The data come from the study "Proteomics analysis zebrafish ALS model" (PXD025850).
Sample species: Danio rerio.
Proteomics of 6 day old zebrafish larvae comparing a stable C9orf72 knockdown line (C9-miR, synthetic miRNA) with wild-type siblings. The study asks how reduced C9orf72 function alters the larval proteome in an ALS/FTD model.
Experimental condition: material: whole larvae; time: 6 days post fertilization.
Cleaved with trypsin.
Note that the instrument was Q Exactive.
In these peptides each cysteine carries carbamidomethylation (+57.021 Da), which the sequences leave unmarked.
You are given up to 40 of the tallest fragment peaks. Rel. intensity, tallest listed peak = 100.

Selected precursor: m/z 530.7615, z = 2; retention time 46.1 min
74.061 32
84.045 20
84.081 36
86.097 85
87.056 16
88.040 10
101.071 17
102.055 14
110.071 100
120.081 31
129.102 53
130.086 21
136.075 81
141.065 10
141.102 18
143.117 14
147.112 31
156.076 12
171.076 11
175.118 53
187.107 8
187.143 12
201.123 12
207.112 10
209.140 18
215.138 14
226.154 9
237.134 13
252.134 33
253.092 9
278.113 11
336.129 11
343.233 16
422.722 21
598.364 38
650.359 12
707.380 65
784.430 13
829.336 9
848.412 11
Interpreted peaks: [(74.061, "a1"), (86.097, "imm. L/I"), (87.056, "imm. N"), (88.040, "imm. D"), (110.071, "imm. H"), (120.081, "imm. F"), (175.118, "y1"), (187.143, "internal TI-CO"), (215.138, "internal TI"), (253.092, "internal DH"), (336.129, "b3-H2O"), (422.722, "y7++"), (650.359, "y5"), (707.380, "y6")]
Best match: TDHGNFTIR - 99%
Intensity explained: 47%; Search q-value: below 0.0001; Protein match: Titin isoform X1 (ttn.1, A0AC58GHJ4); Taxon: Danio rerio; Order not fixed by the main ion series: T1-D2, N5-I8